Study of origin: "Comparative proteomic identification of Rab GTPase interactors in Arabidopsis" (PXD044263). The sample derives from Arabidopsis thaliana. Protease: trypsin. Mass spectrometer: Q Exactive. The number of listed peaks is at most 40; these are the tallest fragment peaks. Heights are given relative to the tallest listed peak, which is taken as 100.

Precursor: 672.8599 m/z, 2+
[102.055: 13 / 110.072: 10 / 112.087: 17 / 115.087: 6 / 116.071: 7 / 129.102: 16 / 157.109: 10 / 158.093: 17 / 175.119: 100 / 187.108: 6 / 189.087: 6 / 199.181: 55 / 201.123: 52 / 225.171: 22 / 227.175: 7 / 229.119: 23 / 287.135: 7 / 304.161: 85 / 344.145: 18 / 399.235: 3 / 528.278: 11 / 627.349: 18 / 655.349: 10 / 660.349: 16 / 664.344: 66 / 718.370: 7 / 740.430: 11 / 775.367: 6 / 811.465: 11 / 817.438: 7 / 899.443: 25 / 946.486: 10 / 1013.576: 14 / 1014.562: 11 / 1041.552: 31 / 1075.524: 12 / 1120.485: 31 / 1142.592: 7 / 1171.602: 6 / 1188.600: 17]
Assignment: RLEEVLATEER
Probability: 0.99
Precursor error: +0.6 ppm
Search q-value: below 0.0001
Order not shown by the fragments: T8-E9
Interpreted peaks: 102.055 [imm(E)] | 112.087 [imm(R-NH3)] | 157.109 [y1-H2O] | 158.093 [y1-NH3] | 175.119 [y1] | 201.123 [int EV-CO] | 229.119 [int EV] | 287.135 [y2-NH3] | 304.161 [y2] | 399.235 [b3] | 528.278 [b4] | 627.349 [b5] | 664.344 [parent-NH3 2+] | 718.370 [y6] | 740.430 [b6] | 811.465 [b7] | 817.438 [y7] | 946.486 [y8] | 1041.552 [b9] | 1075.524 [y9] | 1171.602 [y10-NH3] | 1188.600 [y10]